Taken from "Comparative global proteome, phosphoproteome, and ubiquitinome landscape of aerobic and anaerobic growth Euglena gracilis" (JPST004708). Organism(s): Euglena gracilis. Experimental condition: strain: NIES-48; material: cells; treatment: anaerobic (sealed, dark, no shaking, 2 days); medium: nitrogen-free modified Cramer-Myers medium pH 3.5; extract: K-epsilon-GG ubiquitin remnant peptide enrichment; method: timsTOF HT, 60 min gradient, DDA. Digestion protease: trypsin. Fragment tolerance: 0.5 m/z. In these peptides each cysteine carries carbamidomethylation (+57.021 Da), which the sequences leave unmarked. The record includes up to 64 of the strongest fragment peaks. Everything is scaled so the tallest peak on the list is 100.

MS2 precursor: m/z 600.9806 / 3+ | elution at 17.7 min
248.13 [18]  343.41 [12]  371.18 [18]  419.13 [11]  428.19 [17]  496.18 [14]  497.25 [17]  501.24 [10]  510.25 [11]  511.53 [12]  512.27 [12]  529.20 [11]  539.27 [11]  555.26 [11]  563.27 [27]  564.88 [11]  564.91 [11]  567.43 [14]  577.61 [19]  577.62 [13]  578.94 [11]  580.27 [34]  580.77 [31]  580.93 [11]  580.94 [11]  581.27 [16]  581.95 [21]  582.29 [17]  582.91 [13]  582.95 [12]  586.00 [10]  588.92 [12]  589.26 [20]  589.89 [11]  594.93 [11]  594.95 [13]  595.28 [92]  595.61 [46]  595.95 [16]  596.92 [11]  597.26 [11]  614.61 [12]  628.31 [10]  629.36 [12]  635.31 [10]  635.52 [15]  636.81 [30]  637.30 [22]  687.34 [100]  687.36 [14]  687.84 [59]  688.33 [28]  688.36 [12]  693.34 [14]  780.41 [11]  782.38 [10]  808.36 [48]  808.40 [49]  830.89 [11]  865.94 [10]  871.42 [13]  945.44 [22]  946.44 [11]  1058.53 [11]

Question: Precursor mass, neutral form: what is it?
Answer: 1799.920 Da, calculated as (m/z − 1.00728) × 3.

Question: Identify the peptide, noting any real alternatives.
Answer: ANK[GG]TLTIHDSGIGMTK [99%]

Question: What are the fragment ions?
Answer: 248.13 = y2, 428.19 = b3, 497.25 = b8++, 501.24 = a4, 512.27 = b4-NH3, 529.20 = b4, 555.26 = b9++, 580.27 = y11++, 589.26 = y6-NH3 or b10-H2O++, 595.28 = precursor-H2O+++, 636.81 = y12++, 687.34 = y13++, 693.34 = y7, 808.36 = y8 or y14++, 865.94 = y15++, 945.44 = y9, 946.44 = y9 iso1, 1058.53 = y10

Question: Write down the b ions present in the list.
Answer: b3, b4, b8 and b9.

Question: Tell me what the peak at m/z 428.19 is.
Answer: The m/z 428.19 peak is b3, meaning the first 3 residues (ANK), charge 1+.

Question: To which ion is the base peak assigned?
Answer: m/z 687.34 is due to y13++, that is, the last 13 residues (TLTIHDSGIGMTK), charge 2+.

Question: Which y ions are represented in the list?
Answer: y2, y7, y9, y10, y11, y12, y13 and y15.